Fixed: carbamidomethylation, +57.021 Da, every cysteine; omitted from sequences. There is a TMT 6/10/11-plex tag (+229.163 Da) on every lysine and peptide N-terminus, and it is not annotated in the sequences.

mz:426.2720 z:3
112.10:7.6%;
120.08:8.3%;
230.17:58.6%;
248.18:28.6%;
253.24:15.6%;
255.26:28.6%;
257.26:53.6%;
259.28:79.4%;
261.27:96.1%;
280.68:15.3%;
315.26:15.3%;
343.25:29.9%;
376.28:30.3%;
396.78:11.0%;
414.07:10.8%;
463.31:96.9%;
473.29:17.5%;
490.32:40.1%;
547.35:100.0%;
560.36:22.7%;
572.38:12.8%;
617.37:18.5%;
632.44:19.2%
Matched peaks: 376.28 = y1+ +K, 463.31 = y2+ +S, 560.36 = y3+ +P, 280.68 = y3++, 343.25 = b1+ +I, 490.32 = b2+ +F, 547.35 = b3+ +G, 315.26 = a1+, 120.08 = imm F, 230.17 = whole tag
Hits:
1) IFGLGPSK - 0.99
Modified residues: only the fixed ones | Chemical formula: C55[13C]8H103N11[15N]2O14 | Precursor mass error: -1.2 ppm | Explained intensity: 51% | Cleavages seen: 6 of 7 | Source protein: Mediator of RNA polymerase II transcription subunit 12 (Med12, A2AGH6) | Residues: 485-492 | Observed mass: 1275.794 Da

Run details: Sample species: Mus musculus. Experimental condition: material: small intestinal organoids. Protein cleavage by trypsin. What were the spectra measured on? Orbitrap Exploris 480.